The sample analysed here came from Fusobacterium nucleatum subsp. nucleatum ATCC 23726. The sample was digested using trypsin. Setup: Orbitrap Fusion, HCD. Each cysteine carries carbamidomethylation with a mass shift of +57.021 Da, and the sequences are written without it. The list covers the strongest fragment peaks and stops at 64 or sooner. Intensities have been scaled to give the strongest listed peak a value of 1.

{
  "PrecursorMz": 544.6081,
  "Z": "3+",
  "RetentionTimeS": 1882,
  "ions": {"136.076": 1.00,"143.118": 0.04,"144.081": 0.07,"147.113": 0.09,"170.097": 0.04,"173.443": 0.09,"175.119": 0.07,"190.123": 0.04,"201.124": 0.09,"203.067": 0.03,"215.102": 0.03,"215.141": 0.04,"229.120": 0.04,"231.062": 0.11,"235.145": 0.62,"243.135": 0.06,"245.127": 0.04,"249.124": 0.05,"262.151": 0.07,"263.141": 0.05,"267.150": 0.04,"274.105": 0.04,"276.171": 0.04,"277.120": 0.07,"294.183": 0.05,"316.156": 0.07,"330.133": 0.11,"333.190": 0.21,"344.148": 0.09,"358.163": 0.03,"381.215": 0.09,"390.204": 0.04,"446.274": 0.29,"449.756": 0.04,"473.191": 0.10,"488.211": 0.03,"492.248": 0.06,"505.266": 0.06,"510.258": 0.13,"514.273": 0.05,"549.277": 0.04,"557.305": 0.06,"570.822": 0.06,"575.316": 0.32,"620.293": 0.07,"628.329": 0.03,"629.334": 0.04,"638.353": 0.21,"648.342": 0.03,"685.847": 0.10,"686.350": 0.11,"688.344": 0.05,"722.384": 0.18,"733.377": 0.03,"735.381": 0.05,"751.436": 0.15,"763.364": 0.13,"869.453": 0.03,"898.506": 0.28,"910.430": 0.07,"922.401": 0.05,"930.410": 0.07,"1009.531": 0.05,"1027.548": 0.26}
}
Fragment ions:
- y1, 175.119
- y2, 262.151
- y3, 333.190
- y4, 446.274
- y5, 575.316
- y6, 722.384
- y7, 869.453
- b2, 276.171
- b6, 648.342
- b7, 763.364
- b8, 910.430
- y2-NH3, 245.127
- y5-H2O, 557.305
- int. SGE, 274.105
- int. EVD, 344.148
- int. FEI, 390.204
Shortlist: {"FKSGEVDFFEIASR": "firm, 99%"}
Theoretical neutral mass: 1630.7991 Da
Precursor mass error: +2.0 ppm
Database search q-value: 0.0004
Species: Fusobacterium nucleatum
Measured neutral mass: 1630.802 Da
Apparently also in the isolation window: YVDDIEFIKESFK [z=3] - y1 147.113, b2 263.141, y2 294.183, y3 381.215, y4 510.258, y5 638.353, y6 751.436, y7 898.506, y8 1027.548